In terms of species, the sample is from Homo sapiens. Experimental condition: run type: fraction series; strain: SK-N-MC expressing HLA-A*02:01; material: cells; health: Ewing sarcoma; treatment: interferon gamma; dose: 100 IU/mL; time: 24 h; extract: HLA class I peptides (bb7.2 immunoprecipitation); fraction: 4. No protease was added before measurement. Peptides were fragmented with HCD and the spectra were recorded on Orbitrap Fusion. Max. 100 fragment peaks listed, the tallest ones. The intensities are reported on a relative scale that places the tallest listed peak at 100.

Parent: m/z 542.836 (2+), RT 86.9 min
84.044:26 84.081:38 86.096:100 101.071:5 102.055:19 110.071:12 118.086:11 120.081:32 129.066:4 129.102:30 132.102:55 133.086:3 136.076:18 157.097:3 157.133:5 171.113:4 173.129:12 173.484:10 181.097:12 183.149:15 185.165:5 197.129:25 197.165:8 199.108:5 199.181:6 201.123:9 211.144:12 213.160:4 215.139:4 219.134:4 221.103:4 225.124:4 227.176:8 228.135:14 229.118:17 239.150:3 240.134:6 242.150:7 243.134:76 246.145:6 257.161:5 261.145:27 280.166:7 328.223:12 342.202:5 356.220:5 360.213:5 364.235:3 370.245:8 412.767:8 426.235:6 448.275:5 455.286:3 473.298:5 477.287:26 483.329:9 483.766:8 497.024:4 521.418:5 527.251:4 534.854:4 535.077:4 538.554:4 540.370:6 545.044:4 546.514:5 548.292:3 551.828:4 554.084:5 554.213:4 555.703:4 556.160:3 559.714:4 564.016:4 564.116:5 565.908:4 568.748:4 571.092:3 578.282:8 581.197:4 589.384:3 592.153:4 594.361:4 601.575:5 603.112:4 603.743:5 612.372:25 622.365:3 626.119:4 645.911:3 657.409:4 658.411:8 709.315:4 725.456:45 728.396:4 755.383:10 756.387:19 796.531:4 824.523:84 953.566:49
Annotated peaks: {"y1": 132.102, "y2": 261.145, "y3": 360.213, "y4": 473.298, "b2": 257.161, "b3": 370.245, "b4": 483.329, "b5": 612.372, "b6": 725.456, "b7": 824.523, "b7++": 412.767, "b8": 953.566, "b8++": 477.287, "y2-H2O": 243.134, "y3-H2O": 342.202, "y4-H2O": 455.286, "b2-H2O": 239.150, "b2-NH3": 240.134, "b5-H2O": 594.361, "a7": 796.531, "internal LV-CO": 185.165, "internal LL-CO": 199.181, "internal VE-CO": 201.123, "internal LV": 213.160, "internal LL": 227.176, "internal VE": 229.118, "internal QL": 242.150, "internal LLE": 356.220, "imm(E-H2O)": 84.044, "imm(K-NH3)": 84.081, "imm(L/I)": 86.096, "imm(Q)": 101.071, "imm(E)": 102.055}
Leading candidate: KQLLELVEL
Reliability: 0.99
Mods: none
Monoisotopic mass: 1083.6540 Da
Intensity explained: 59%
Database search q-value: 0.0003
Organism: Homo sapiens